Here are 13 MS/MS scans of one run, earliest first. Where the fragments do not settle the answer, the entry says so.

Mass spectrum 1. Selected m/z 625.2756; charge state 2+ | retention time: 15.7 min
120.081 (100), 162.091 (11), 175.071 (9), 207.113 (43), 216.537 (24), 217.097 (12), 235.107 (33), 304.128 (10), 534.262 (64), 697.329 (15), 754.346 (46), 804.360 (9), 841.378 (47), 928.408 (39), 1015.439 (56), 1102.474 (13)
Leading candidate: FSSSSGYGGGSSR(+14.02) [moderate]
Observed mass: 1248.537 Da
Fragment annotation: immonium F (120.081), y6 (534.262), y11 (1015.439), y9 (841.378), y8 (754.346), a2 (207.113), y10 (928.408), b2 (235.107), y7 (697.329), y12 (1102.474), b2-H2O (217.097), b3-H2O (304.128), internal SS (175.071)

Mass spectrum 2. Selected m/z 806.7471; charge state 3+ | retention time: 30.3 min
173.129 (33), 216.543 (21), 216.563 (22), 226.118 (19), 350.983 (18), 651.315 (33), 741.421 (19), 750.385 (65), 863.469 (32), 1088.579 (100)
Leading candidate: SISASDKAQGAQANPQLVAQYGGR as its M+1 isotope [low]
Observed mass: 2417.219 Da (M+1 peak)
Fragment annotation: y10 (1088.579), y7 (750.385), y6 (651.315), a2 (173.129), y8 (863.469), internal PQ (226.118)

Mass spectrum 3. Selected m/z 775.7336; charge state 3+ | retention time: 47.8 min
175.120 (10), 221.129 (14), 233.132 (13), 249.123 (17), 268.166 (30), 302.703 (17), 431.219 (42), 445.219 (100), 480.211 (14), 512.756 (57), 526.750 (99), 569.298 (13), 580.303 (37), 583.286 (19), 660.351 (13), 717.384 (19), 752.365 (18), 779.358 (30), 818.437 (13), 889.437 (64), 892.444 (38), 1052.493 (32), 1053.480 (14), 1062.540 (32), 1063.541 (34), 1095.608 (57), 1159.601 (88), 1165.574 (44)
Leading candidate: TGQTHVQHYLPGLLDAIM(+15.99)EGK as its M+1 isotope [high]
Observed mass: 2324.179 Da (M+1 peak); Order taken from the database: T1-Q7, G12-L13, D15-I17, M18-K21
Fragment annotation: b8++ (445.219), b9++ (526.750), y11 (1159.601), b8 (889.437), y11-CH4SO (1095.608), b10 (1165.574), y8 (892.444), y11++ (580.303), y10 isotope (1063.541), y10 (1062.540), b9 (1052.493), y7 (779.358), internal LPG (268.166), b10++ (583.286), b7 (752.365), y4 (480.211)

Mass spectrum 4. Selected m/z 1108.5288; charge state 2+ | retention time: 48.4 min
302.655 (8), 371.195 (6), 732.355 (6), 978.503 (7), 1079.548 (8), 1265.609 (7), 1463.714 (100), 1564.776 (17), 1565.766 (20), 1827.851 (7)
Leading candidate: TSSIDFTPTGETGSGPALTYGR as its M+1 isotope [low]
Observed mass: 2215.043 Da (M+1 peak)
Fragment annotation: y15 (1463.714), y16 (1564.776), y11 (1079.548), y13 (1265.609), y10 (978.503), y15++ (732.355), b4-H2O (371.195)

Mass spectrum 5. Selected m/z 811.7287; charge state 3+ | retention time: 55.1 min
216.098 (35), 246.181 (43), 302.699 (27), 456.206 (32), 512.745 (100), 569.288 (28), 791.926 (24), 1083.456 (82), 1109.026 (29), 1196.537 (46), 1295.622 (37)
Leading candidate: KAC(+57.02)DEHGLLLVLDEVQC(+57.02)GYGR as its M+1 isotope [high]
Observed mass: 2432.164 Da (M+1 peak); Order taken from the database: K1-L8, D13-R21
Fragment annotation: b9++ (512.745), y9 (1083.456), y10 (1196.537), y11 (1295.622), b8++ (456.206), b10++ (569.288)

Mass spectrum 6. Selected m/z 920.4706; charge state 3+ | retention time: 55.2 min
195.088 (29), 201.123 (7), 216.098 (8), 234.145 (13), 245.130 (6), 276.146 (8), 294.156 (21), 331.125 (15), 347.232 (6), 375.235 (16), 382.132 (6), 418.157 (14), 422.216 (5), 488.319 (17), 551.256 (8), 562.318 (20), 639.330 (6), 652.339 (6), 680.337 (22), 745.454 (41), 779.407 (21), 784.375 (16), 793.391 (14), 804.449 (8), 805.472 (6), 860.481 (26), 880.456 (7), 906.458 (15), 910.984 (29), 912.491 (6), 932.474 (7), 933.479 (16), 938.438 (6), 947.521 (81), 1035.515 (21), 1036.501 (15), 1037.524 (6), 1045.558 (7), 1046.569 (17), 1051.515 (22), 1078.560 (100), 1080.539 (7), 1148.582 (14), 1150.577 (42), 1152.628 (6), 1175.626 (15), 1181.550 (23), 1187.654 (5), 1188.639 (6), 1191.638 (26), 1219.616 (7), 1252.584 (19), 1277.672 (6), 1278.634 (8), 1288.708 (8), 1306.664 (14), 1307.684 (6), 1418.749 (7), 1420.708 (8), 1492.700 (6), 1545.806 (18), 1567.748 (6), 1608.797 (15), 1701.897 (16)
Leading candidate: IGADSHVVTGNVSTNDIMSDGSILSLR as its M+1 isotope [high]
Observed mass: 2758.390 Da (M+1 peak); Order taken from the database: I1-V7, G10-N11, S13-T14, G21-I23, S25-R27
Fragment annotation: y10 (1078.560), y9 (947.521), b12 (1150.577), y7 (745.454), y8 (860.481), y11 (1191.638), b11 (1051.515), b7 (680.337), b8 (779.407), y4 (488.319), b16++ (784.375), y3 (375.235), internal TND (331.125), y15 (1608.797), internal STND (418.157), y12 (1306.664), internal TN (216.098), y13 (1420.708), y21-H2O++ (1080.539), internal VT (201.123), b13-H2O (1219.616), b9 (880.456), internal IM (245.130), a7 (652.339), b16 (1567.748)

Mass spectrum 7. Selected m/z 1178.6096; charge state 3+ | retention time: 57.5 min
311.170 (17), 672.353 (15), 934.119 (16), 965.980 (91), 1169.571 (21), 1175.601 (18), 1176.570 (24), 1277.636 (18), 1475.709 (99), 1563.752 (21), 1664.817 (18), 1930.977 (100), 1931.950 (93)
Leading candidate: VVSNYIGNTQVNLTVPGLTSPTTSFNGVTQNGPR as its M+1 isotope [low]
Observed mass: 3532.807 Da (M+1 peak)
Fragment annotation: y19 (1930.977), y14 (1475.709), y19++ (965.980), y11 (1176.570), b11 (1175.601), y12 (1277.636), y6 (672.353)

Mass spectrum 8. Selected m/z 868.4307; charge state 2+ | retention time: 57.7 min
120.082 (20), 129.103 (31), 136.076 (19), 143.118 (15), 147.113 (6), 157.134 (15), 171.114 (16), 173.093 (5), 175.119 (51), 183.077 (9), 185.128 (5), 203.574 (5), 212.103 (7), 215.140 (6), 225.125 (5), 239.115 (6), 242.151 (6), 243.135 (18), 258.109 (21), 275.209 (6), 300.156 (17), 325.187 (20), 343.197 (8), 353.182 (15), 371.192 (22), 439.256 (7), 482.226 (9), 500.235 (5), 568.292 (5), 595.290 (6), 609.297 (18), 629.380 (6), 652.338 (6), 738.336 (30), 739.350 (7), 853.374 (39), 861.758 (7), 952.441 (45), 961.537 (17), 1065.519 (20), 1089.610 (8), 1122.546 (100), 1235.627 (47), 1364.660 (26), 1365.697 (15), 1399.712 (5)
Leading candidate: EAGLELGLVDEATFDR as its M+1 isotope [very high]
Observed mass: 1734.847 Da (M+1 peak); Order taken from the database: E1-G3, A12-D15
Fragment annotation: y10 (1122.546), y1 (175.119), y11 (1235.627), y8 (952.441), y7 (853.374), y6 (738.336), y12 (1364.660), b4 (371.192), b3 (258.109), y9 (1065.519), immonium F (120.082), internal LE (243.135), y5 (609.297), internal GLE (300.156), internal GL (171.114), internal GL-CO (143.118), b4-H2O (353.182), b5-H2O (482.226), b2-H2O (183.077), a4 (343.197), internal LE-CO (215.140), b7-H2O (652.338), internal AGL (242.151), internal LE-H2O (225.125), b5 (500.235), a2 (173.093)

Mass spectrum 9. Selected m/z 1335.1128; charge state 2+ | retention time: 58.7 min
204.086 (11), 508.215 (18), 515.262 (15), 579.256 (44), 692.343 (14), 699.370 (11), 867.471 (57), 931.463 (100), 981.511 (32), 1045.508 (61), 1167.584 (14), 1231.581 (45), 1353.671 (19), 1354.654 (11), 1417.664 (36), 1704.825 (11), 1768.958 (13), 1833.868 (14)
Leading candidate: AFSGEGADTGASSLWWNPAAIAGM(+15.99)ER as its M+1 isotope [high]
Observed mass: 2668.211 Da (M+1 peak); Order taken from the database: A1-A11, S12-L14, P18-A20, G23-R26
Fragment annotation: y9 (931.463), y10 (1045.508), y9-CH4SO (867.471), y11 (1231.581), y5 (579.256), y12 (1417.664), y10-CH4SO (981.511), y12-CH4SO (1353.671), y4 (508.215), y11-CH4SO (1167.584), y6 (692.343), y15 (1704.825)

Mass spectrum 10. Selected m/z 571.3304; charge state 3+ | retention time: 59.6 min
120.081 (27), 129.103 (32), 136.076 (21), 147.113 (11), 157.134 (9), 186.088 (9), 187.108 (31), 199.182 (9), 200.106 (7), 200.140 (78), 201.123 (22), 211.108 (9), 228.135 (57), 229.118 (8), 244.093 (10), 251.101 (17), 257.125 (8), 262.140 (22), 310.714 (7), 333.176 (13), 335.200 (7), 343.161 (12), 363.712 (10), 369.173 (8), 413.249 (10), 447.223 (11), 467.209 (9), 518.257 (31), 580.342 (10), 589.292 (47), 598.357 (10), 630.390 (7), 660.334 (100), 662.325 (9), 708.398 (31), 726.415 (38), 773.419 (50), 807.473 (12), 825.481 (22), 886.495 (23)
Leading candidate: QASVVLAGVLLAAANADK as its M+1 isotope [very high]
Observed mass: 1710.969 Da (M+1 peak); Order taken from the database: Q1-A2, S3-L6, A7-G8
Fragment annotation: y7 (660.334), internal AGV (228.135), y8 (773.419), y6 (589.292), b8 (726.415), y1-H2O (129.103), internal SV (187.108), y5 (518.257), b8-H2O (708.398), y9 (886.495), b9 (825.481), y2 (262.140), y3 (333.176), b9-H2O (807.473), y4 (447.223), y1 (147.113), b6-H2O (580.342), b6 (598.357), internal AN (186.088), b4-NH3 (369.173), internal AAN (257.125), b2 (200.106)

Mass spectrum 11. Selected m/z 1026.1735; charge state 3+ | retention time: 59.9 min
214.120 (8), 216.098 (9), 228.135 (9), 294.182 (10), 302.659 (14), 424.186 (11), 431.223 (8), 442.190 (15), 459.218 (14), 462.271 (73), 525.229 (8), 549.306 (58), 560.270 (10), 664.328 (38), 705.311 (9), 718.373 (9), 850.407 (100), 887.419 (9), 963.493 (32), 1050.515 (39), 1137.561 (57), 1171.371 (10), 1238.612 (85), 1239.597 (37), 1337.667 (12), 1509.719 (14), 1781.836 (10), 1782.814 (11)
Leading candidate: GSTNVTYSIGLTVANSGDVTSSIWDSPAFK as its M+2 isotope [high]
Observed mass: 3075.499 Da (M+2 peak); Order taken from the database: G1-V5, Y7-V13, A14-S16, G17-D18, P27-A28, F29-K30
Fragment annotation: y7 (850.407), y11 (1238.612), y4 (462.271), y5 (549.306), y10 (1137.561), y9 (1050.515), y6 (664.328), y8 (963.493), b5-NH3 (442.190), y14 (1509.719), b5 (459.218), y12 (1337.667), y17 (1781.836), b6 (560.270), y2 (294.182), b7-H2O (705.311), internal TN (216.098), a5 (431.223), internal NV (214.120)

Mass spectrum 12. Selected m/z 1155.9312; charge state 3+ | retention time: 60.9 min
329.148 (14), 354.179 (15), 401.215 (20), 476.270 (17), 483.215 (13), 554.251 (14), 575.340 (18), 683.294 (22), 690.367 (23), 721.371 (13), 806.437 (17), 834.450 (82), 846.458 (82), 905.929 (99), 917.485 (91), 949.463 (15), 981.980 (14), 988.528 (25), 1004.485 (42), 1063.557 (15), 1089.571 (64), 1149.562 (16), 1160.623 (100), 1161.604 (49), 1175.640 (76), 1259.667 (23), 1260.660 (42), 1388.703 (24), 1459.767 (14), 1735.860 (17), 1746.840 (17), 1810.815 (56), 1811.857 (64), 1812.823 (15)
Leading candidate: LLDPPLHEFLPQQEAEFAEVATAAGVDVDTLK as its M+2 isotope [high]
Observed mass: 3464.772 Da (M+2 peak); Order taken from the database: L1-L10, P11-A15, E16-F17, G25-V26, D29-K32
Fragment annotation: y12 (1160.623), y9 (917.485), y8 (846.458), b10 (1175.640), y11 (1089.571), y13 isotope (1260.660), y10 (988.528), y14 (1388.703), y13 (1259.667), y6 (690.367), internal PQQEAE (683.294), y5 (575.340), y4 (476.270), y17 (1735.860), prec-NH3+++ (1149.562), internal PQQ (354.179), internal PQQEA (554.251), y15 (1459.767), y15-H2O++ (721.371), internal PQQE (483.215)

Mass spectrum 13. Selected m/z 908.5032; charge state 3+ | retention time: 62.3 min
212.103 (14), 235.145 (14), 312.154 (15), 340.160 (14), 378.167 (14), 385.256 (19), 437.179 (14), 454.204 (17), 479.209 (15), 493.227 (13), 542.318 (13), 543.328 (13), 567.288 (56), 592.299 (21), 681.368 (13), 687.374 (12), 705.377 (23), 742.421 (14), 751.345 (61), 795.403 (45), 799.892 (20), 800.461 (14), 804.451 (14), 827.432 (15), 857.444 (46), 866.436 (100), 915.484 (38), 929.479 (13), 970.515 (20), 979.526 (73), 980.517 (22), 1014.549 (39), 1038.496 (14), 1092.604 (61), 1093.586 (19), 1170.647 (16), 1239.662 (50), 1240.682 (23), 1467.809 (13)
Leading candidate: YVDTLIVIPNQNLFLIANANTTFK as its M+1 isotope [high]
Observed mass: 2722.488 Da (M+1 peak); Order taken from the database: Y1-D3, I8-L13, A19-K24
Fragment annotation: y8 (866.436), y9 (979.526), y10 (1092.604), internal PNQNL (567.288), y11 (1239.662), y7 (795.403), b6 (705.377), b5 (592.299), internal PNQN (454.204), b4 (479.209), internal PN (212.103), a2 (235.145), b3 (378.167), b7 (804.451), internal PNQ (340.160), y6 (681.368), b6-H2O (687.374)

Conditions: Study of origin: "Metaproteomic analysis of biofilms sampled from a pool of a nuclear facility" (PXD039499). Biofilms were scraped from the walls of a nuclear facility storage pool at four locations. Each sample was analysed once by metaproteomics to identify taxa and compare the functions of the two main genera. For digestion, trypsin was used. Mass spectrometer used: Q Exactive HF.